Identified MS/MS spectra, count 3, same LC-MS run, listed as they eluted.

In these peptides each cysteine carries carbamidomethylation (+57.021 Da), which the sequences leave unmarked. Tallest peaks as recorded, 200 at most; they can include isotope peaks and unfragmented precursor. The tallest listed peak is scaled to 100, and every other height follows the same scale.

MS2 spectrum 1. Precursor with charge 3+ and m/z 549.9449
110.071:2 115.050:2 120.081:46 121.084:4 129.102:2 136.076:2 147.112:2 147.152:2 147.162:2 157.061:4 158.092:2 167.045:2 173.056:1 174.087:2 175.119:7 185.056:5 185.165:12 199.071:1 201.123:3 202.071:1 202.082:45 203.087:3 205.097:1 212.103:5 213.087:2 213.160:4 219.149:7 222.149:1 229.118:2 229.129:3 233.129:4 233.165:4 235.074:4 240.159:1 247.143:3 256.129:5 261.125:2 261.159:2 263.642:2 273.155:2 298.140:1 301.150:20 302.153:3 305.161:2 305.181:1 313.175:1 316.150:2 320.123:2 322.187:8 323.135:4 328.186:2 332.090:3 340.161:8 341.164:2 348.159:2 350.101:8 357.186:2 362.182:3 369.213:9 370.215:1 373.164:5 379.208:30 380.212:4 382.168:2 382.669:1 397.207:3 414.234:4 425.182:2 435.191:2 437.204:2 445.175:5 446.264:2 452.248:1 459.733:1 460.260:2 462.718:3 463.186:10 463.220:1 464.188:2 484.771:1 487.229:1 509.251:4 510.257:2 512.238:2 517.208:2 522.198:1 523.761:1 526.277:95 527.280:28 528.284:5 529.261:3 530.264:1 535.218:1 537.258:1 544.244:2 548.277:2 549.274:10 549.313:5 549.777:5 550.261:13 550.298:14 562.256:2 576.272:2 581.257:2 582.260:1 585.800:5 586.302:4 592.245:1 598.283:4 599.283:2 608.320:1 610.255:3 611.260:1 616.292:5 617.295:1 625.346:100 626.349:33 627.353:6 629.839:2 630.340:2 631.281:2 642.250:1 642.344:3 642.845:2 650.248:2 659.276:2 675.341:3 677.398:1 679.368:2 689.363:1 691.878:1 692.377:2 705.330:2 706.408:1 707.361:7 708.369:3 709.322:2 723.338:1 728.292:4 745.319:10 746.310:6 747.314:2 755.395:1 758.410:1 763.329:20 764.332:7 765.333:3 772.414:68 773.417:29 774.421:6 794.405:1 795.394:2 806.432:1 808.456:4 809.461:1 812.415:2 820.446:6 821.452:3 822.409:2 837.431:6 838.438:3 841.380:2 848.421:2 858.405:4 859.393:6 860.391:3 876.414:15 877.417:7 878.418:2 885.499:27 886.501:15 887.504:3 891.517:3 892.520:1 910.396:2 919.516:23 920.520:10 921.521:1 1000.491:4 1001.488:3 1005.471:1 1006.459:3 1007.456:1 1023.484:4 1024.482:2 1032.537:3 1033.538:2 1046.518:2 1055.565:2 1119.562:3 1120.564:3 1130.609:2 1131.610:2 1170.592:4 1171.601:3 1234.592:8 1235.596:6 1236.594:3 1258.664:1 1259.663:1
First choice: SNVIDSM[+15.9949]LFVFGFR (0.99)
Calculated monoisotopic mass: 1646.8127 Da
Matched intensity: 72%
Backbone bonds with an ion: 12 of 13
Source protein: Structural maintenance of chromosomes protein 4 (SMC4, Q12267)
Precursor neutral mass: 1646.813 Da
Ion assignments: 120.081 is imm. F, 121.084 is imm. F isotope, 158.092 is y1-NH3, 174.087 is a2, 175.119 is y1, 185.056 is b2-NH3, 185.165 is internal VI-CO, 201.123 is internal ID-CO, 202.082 is b2, 203.087 is b2 isotope, 205.097 is internal FG, 213.160 is internal VI, 219.149 is internal FV-CO, 229.118 is internal ID, 233.165 is internal LF-CO, 235.074 is internal SM[+15.9949], 247.143 is internal FV, 261.125 is internal M[+15.9949]L, 261.159 is internal LF, 263.642 is y4++, 273.155 is a3, 298.140 is internal IDS-H2O, 301.150 is b3, 302.153 is b3 isotope, 305.161 is y2-NH3, 313.175 is y5++, 316.150 is internal IDS, 322.187 is y2, 328.186 is internal VID, 332.090 is internal DSM[+15.9949]-H2O, 348.159 is internal SM[+15.9949]L, 350.101 is internal DSM[+15.9949], 362.182 is y3-NH3, 379.208 is y3, 380.212 is y3 isotope, 397.207 is b4-NH3, 414.234 is b4, 463.186 is internal IDSM[+15.9949], 464.188 is internal IDSM[+15.9949] isotope, 509.251 is y4-NH3, 510.257 is y4-NH3 isotope, 512.238 is b5-NH3, 526.277 is y4, 527.280 is y4 isotope, 528.284 is y4 2nd isotope, 529.261 is b5, 530.264 is b5 isotope, 598.283 is b6-H2O, 599.283 is b6-H2O isotope, 608.320 is y5-NH3, 616.292 is b6, 617.295 is b6 isotope, 625.346 is y5, 626.349 is y5 isotope, 627.353 is y5 2nd isotope, 745.319 is b7-H2O, 763.329 is b7, 764.332 is b7 isotope, 765.333 is b7 2nd isotope, 772.414 is y6, 773.417 is y6 isotope, 774.421 is y6 2nd isotope, 812.415 is b8-CH4SO, 848.421 is a8, 858.405 is b8-H2O, 859.393 is b8-NH3, 860.391 is b8-NH3 isotope, 876.414 is b8, 877.417 is b8 isotope, 878.418 is b8 2nd isotope, 885.499 is y7, 886.501 is y7 isotope, 887.504 is y7 2nd isotope, 1005.471 is b9-H2O, 1006.459 is b9-NH3, 1007.456 is b9-NH3 isotope, 1023.484 is b9, 1024.482 is b9 isotope, 1032.537 is y8, 1033.538 is y8 isotope, 1055.565 is y9-CH4SO, 1119.562 is y9, 1120.564 is y9 isotope, 1170.592 is y10-CH4SO, 1171.601 is y10-CH4SO isotope, 1234.592 is y10, 1235.596 is y10 isotope, 1236.594 is y10 2nd isotope

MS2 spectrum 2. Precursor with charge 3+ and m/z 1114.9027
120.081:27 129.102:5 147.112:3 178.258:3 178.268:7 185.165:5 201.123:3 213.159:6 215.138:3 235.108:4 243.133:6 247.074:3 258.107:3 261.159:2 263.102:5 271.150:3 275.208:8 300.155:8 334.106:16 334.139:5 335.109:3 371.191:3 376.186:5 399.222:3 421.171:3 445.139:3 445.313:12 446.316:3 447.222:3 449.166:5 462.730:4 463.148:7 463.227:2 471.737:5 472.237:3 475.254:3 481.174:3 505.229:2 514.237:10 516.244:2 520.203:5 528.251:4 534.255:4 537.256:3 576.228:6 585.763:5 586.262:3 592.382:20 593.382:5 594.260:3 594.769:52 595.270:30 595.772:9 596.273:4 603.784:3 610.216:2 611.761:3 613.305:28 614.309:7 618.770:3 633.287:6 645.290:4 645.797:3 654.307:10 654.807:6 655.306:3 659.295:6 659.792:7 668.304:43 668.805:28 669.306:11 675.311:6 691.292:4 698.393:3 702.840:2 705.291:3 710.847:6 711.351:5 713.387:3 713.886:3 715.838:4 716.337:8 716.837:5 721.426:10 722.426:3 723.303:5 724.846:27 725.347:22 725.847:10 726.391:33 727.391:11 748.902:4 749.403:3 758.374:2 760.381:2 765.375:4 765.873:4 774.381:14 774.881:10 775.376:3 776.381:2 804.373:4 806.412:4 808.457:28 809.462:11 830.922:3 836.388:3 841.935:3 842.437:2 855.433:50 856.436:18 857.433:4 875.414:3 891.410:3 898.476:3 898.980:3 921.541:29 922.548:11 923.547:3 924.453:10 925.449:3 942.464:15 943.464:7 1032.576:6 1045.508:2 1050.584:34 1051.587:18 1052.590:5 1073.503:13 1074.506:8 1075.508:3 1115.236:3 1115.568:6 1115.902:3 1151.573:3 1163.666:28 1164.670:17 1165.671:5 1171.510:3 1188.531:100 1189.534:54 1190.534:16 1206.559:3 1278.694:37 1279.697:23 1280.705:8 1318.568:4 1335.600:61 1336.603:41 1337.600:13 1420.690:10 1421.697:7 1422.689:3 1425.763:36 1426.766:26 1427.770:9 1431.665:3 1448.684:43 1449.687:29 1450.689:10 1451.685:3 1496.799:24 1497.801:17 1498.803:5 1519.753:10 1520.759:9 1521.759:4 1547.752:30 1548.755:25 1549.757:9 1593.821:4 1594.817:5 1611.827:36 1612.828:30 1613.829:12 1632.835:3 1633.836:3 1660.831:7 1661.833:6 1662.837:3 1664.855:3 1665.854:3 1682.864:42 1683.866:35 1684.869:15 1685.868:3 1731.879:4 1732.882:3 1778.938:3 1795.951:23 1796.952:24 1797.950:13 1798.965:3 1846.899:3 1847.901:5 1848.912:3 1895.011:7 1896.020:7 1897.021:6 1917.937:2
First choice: NRNEVLESMDFLVLADAFDIELSEFGIKK (0.99)
Calculated monoisotopic mass: 3341.6853 Da
Matched intensity: 93%
Backbone bonds with an ion: 25 of 28
Source protein: Condensin complex subunit 1 (YCS4, Q06156)
Precursor neutral mass: 3341.686 Da
Ion assignments: 120.081 is imm. F, 129.102 is y1-H2O, 147.112 is y1, 185.165 is internal VL-CO, 201.123 is internal LS, 213.159 is internal VL, 215.138 is internal LE-CO, 235.108 is internal DF-CO, 243.133 is internal LE, 247.074 is internal MD, 258.107 is internal ADA, 261.159 is internal FL, 263.102 is internal DF, 271.150 is b2, 275.208 is y2, 300.155 is internal LAD, 334.106 is internal SMD, 334.139 is internal DAF, 335.109 is internal SMD isotope, 371.191 is internal LADA, 376.186 is internal DFL, 399.222 is internal VLAD, 421.171 is internal SEFG, 445.313 is y4, 446.316 is y4 isotope, 447.222 is internal AFDI, 449.166 is internal DAFD, 462.730 is b8-H2O++, 463.148 is internal ESMD, 463.227 is b8-H2O++ isotope, 471.737 is b8++, 472.237 is b8++ isotope, 475.254 is internal DFLV, 481.174 is internal SMDF, 505.229 is internal FDIE, 514.237 is b4, 528.251 is b9-H2O++, 537.256 is b9++, 585.763 is b10-H2O++, 586.262 is b10-H2O++ isotope, 592.382 is y5, 593.382 is y5 isotope, 594.769 is b10++, 595.270 is b10++ isotope, 595.772 is b10++ 2nd isotope, 596.273 is b10++ 3rd isotope, 613.305 is b5, 614.309 is b5 isotope, 659.295 is b11-H2O++, 659.792 is b11-NH3++, 668.304 is b11++, 668.805 is b11++ isotope, 669.306 is b11++ 2nd isotope, 698.393 is a6, 713.387 is y12++, 713.886 is y12++ isotope, 715.838 is b12-H2O++, 716.337 is b12-NH3++, 716.837 is b12-NH3++ isotope, 721.426 is y6, 722.426 is y6 isotope, 724.846 is b12++, 725.347 is b12++ isotope, 725.847 is b12++ 2nd isotope, 726.391 is b6, 727.391 is b6 isotope, 748.902 is y13++, 749.403 is y13++ isotope, 765.375 is b13-H2O++, 765.873 is b13-NH3++, 774.381 is b13++, 774.881 is b13++ isotope, 775.376 is b13++ 2nd isotope, 806.412 is y14++, 808.457 is y7, 809.462 is y7 isotope, 830.922 is b14++, 841.935 is y15++, 842.437 is y15++ isotope, 855.433 is b7, 856.436 is b7 isotope, 857.433 is b7 2nd isotope, 898.476 is y16++, 898.980 is y16++ isotope, 921.541 is y8, 922.548 is y8 isotope, 923.547 is y8 2nd isotope, 924.453 is b8-H2O, 925.449 is b8-H2O isotope, 942.464 is b8, 943.464 is b8 isotope, 1032.576 is y9-H2O, 1045.508 is a9, 1050.584 is y9, 1051.587 is y9 isotope, 1052.590 is y9 2nd isotope, 1073.503 is b9, 1074.506 is b9 isotope, 1075.508 is b9 2nd isotope, 1163.666 is y10, 1164.670 is y10 isotope, 1165.671 is y10 2nd isotope, 1171.510 is b10-NH3, 1188.531 is b10, 1189.534 is b10 isotope, 1190.534 is b10 2nd isotope, 1278.694 is y11, 1279.697 is y11 isotope, 1280.705 is y11 2nd isotope, 1318.568 is b11-NH3, 1335.600 is b11, 1336.603 is b11 isotope, 1337.600 is b11 2nd isotope, 1420.690 is a12, 1421.697 is a12 isotope, 1422.689 is a12 2nd isotope, 1425.763 is y12, 1426.766 is y12 isotope, 1427.770 is y12 2nd isotope, 1431.665 is b12-NH3, 1448.684 is b12, 1449.687 is b12 isotope, 1450.689 is b12 2nd isotope, 1451.685 is b12 3rd isotope, 1496.799 is y13, 1497.801 is y13 isotope, 1498.803 is y13 2nd isotope, 1519.753 is a13, 1520.759 is a13 isotope, 1521.759 is a13 2nd isotope, 1547.752 is b13, 1548.755 is b13 isotope, 1549.757 is b13 2nd isotope, 1593.821 is y14-H2O, 1594.817 is y14-H2O isotope, 1611.827 is y14, 1612.828 is y14 isotope, 1613.829 is y14 2nd isotope, 1632.835 is a14, 1633.836 is a14 isotope, 1660.831 is b14, 1661.833 is b14 isotope, 1662.837 is b14 2nd isotope, 1664.855 is y15-H2O, 1665.854 is y15-H2O isotope, 1682.864 is y15, 1683.866 is y15 isotope, 1684.869 is y15 2nd isotope, 1685.868 is y15 3rd isotope, 1731.879 is b15, 1732.882 is b15 isotope, 1795.951 is y16, 1796.952 is y16 isotope, 1797.950 is y16 2nd isotope, 1798.965 is y16 3rd isotope, 1846.899 is b16, 1847.901 is b16 isotope, 1848.912 is b16 2nd isotope, 1895.011 is y17, 1896.020 is y17 isotope, 1897.021 is y17 2nd isotope, 1917.937 is b17

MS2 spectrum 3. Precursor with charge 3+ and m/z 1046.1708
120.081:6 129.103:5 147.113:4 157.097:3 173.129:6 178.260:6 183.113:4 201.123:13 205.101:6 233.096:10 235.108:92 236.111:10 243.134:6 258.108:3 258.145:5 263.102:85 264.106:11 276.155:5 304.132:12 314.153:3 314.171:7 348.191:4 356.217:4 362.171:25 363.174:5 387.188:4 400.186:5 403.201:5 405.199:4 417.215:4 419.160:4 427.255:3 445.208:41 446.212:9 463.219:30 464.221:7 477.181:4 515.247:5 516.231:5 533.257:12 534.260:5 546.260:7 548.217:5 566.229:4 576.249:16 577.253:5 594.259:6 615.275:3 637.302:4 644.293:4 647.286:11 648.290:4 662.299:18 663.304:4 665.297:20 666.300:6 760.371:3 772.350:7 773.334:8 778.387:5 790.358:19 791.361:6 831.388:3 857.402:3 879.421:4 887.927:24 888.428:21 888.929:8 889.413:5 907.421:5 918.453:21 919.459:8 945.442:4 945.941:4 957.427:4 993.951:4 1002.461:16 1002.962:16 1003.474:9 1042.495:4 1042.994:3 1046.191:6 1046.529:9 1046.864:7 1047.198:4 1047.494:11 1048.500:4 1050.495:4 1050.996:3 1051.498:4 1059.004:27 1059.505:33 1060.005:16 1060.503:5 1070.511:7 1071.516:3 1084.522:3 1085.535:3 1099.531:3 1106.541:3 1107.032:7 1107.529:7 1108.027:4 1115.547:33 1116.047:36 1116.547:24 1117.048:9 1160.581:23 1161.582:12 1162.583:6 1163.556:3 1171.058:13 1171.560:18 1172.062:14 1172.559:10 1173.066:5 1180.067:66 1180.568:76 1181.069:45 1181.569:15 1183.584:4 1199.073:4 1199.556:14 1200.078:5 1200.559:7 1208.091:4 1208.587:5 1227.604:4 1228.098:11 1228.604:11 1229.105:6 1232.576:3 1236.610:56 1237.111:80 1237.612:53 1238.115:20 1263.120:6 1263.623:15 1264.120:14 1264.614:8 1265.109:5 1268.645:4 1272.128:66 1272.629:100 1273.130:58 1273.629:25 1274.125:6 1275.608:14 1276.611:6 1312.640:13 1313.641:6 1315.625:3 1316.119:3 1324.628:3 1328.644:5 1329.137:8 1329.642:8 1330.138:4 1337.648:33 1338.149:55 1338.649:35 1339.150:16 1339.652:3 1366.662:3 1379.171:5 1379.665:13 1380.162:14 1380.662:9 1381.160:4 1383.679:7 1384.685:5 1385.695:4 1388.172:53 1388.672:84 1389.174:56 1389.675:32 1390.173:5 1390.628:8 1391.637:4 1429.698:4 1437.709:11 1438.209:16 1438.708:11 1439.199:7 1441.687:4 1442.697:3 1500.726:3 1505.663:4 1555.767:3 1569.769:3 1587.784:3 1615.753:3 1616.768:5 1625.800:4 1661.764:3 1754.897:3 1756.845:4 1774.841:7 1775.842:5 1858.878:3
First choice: DFVTMAIEIINDIRDDDIEKQEQEEK (0.99)
Calculated monoisotopic mass: 3135.4918 Da
Matched intensity: 89%
Backbone bonds with an ion: 23 of 25
Source protein: Condensin complex subunit 3 (YCG1, Q06680)
Precursor neutral mass: 3135.491 Da
Ion assignments: 120.081 is imm. F, 129.103 is y1-H2O, 147.113 is y1, 173.129 is internal VT-CO, 183.113 is internal VT-H2O, 201.123 is internal VT, 205.101 is internal TM-CO, 233.096 is internal TM, 235.108 is a2, 236.111 is a2 isotope, 243.134 is internal IE, 258.108 is internal QE, 258.145 is y2-H2O, 263.102 is b2, 264.106 is b2 isotope, 276.155 is y2, 304.132 is internal TMA, 314.171 is internal AIE, 348.191 is internal FVT, 356.217 is internal IEI, 362.171 is b3, 363.174 is b3 isotope, 387.188 is y3-H2O, 403.201 is internal VTMA, 405.199 is y3, 417.215 is internal TMAI, 427.255 is internal AIEI, 445.208 is b4-H2O, 446.212 is b4-H2O isotope, 463.219 is b4, 464.221 is b4 isotope, 515.247 is y4-H2O, 516.231 is y4-NH3, 533.257 is y4, 534.260 is y4 isotope, 576.249 is b5-H2O, 577.253 is b5-H2O isotope, 594.259 is b5, 637.302 is a6, 644.293 is y5-H2O, 647.286 is b6-H2O, 648.290 is b6-H2O isotope, 662.299 is y5, 663.304 is y5 isotope, 665.297 is b6, 666.300 is b6 isotope, 760.371 is b7-H2O, 772.350 is y6-H2O, 773.334 is y6-NH3, 778.387 is b7, 790.358 is y6, 791.361 is y6 isotope, 831.388 is y13++, 879.421 is y14-NH3++, 887.927 is y14++, 888.428 is y14++ isotope, 888.929 is y14++ 2nd isotope, 889.413 is b8-H2O, 907.421 is b8, 918.453 is y7, 919.459 is y7 isotope, 945.442 is y15++, 945.941 is y15++ isotope, 993.951 is y16-NH3++, 1002.461 is y16++, 1002.962 is y16++ isotope, 1050.495 is y17-NH3++, 1050.996 is y17-NH3++ isotope, 1051.498 is y17-NH3++ 2nd isotope, 1059.004 is y17++, 1059.505 is y17++ isotope, 1060.005 is y17++ 2nd isotope, 1060.503 is y17++ 3rd isotope, 1106.541 is y18-H2O++, 1107.032 is y18-NH3++, 1107.529 is y18-NH3++ isotope, 1108.027 is y18-NH3++ 2nd isotope, 1115.547 is y18++, 1116.047 is y18++ isotope, 1116.547 is y18++ 2nd isotope, 1117.048 is y18++ 3rd isotope, 1160.581 is y9, 1161.582 is y9 isotope, 1162.583 is y9 2nd isotope, 1171.058 is y19-H2O++, 1171.560 is y19-H2O++ isotope, 1172.062 is y19-H2O++ 2nd isotope, 1172.559 is y19-H2O++ 3rd isotope, 1180.067 is y19++, 1180.568 is y19++ isotope, 1181.069 is y19++ 2nd isotope, 1181.569 is y19++ 3rd isotope, 1227.604 is y20-H2O++, 1228.098 is y20-NH3++, 1228.604 is y20-NH3++ isotope, 1229.105 is y20-NH3++ 2nd isotope, 1236.610 is y20++, 1237.111 is y20++ isotope, 1237.612 is y20++ 2nd isotope, 1238.115 is y20++ 3rd isotope, 1263.120 is y21-H2O++, 1263.623 is y21-NH3++, 1264.120 is y21-NH3++ isotope, 1264.614 is y21-NH3++ 2nd isotope, 1265.109 is y21-NH3++ 3rd isotope, 1272.128 is y21++, 1272.629 is y21++ isotope, 1273.130 is y21++ 2nd isotope, 1273.629 is y21++ 3rd isotope, 1275.608 is y10, 1276.611 is y10 isotope, 1328.644 is y22-H2O++, 1329.137 is y22-H2O++ isotope, 1329.642 is y22-H2O++ 2nd isotope, 1330.138 is y22-H2O++ 3rd isotope, 1337.648 is y22++, 1338.149 is y22++ isotope, 1338.649 is y22++ 2nd isotope, 1339.150 is y22++ 3rd isotope, 1366.662 is b23++, 1379.171 is y23-H2O++, 1379.665 is y23-NH3++, 1380.162 is y23-NH3++ isotope, 1380.662 is y23-NH3++ 2nd isotope, 1381.160 is y23-NH3++ 3rd isotope, 1388.172 is y23++, 1388.672 is y23++ isotope, 1389.174 is y23++ 2nd isotope, 1389.675 is y23++ 3rd isotope, 1390.628 is y11, 1391.637 is y11 isotope, 1437.709 is y24++, 1438.209 is y24++ isotope, 1438.708 is y24++ 2nd isotope, 1439.199 is y24++ 3rd isotope, 1505.663 is y12, 1661.764 is y13, 1756.845 is y14-H2O, 1774.841 is y14, 1775.842 is y14 isotope

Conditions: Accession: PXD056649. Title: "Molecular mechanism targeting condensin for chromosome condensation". The biological source of the sample is Saccharomyces cerevisiae. Cleavage enzyme: trypsin. Spectrometer: Orbitrap Fusion Lumos.